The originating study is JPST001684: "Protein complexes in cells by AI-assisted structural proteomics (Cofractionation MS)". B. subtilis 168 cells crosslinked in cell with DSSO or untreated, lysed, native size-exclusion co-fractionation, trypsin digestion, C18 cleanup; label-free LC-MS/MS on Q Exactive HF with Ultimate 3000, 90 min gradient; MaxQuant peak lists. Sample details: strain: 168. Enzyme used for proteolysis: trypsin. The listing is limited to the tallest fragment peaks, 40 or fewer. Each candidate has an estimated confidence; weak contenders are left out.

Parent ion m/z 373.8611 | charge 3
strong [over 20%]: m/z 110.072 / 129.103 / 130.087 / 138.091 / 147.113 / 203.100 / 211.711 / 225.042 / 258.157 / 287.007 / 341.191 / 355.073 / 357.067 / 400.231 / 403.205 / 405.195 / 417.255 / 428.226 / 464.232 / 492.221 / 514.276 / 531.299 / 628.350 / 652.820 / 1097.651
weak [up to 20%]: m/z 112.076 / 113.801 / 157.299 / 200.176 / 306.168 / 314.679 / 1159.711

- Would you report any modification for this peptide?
  Yes, the peptide bears oxidation on M3.

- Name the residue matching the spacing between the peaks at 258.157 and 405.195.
  That is a gap of 147.038, so it matches methionine (M) with oxidation (residue mass 147.035).

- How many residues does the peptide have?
  Peptide length = 9 residues.

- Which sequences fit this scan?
  RTM(+15.99)SPNNRK
Chance of being right: 0.99
Could also be: none close

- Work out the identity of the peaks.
  y1-18 129.103, y1-17 130.087, y1 147.113, b3^2+ 203.100, b2 258.157, y5-17^2+ 306.168, y5^2+ 314.679, b3-64 341.191, y3-17 400.231, b3 405.195, y3 417.255, b4-64 428.226, b4 492.221, y4-17 514.276, y4 531.299, y5 628.350

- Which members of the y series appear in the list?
  y1, y3, y4 and y5.

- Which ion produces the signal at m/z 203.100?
  The identity of the m/z 203.100 peak is b3^2+: the first 3 residues (RTM), charge 2+.

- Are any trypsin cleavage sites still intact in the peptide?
  Yes: after R1 and R8 (2 in all).

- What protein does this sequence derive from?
  Putative competence-damage inducible protein (cinA, P46323), residues 112 to 120.